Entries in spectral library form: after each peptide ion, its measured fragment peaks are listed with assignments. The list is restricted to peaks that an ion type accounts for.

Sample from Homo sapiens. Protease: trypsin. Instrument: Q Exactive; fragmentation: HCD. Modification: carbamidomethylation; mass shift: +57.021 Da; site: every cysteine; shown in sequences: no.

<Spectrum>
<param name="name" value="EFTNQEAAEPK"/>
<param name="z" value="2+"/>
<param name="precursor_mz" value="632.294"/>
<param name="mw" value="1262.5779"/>
<mz_array>101.071 102.055 120.081 129.102 130.086 147.113 226.155 244.165 249.123 259.108 272.123 277.119 355.197 444.246 515.283 644.327 755.362 772.379 886.422 987.481</mz_array>
<intensity_array>3391 8189 4180 4523 1261 2191 1768 10000 5909 1524 1581 979 2681 1319 2129 1972 1012 1262 990 1090</intensity_array>
<ion>"imm Q" "a1" "imm F" "y1-18" "y1-17" "y1" "y2-18" "y2" "a2" "b2-18" "int EAA" "b2" "y3-18" "y4" "y5" "y6" "y7-17" "y7" "y8" "y9"</ion>
</Spectrum>
Estimated confidence: firm, 99%

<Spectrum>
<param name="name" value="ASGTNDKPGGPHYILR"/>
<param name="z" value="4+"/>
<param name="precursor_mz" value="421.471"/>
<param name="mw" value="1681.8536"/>
<mz_array>131.082 136.076 141.066 158.092 159.077 175.119 288.203 351.209 401.288 505.283 564.352 701.411 912.506 1009.559</mz_array>
<intensity_array>5131 9960 1964 2152 4023 7589 1498 1367 2221 10000 7300 2149 2913 8173</intensity_array>
<ion>"a2" "imm Y" "b2-18" "y1-17" "b2" "y1" "y2" "y5^2+" "y3" "y9^2+" "y4" "y5" "y8" "y9"</ion>
</Spectrum>
Estimated confidence: firm, 99%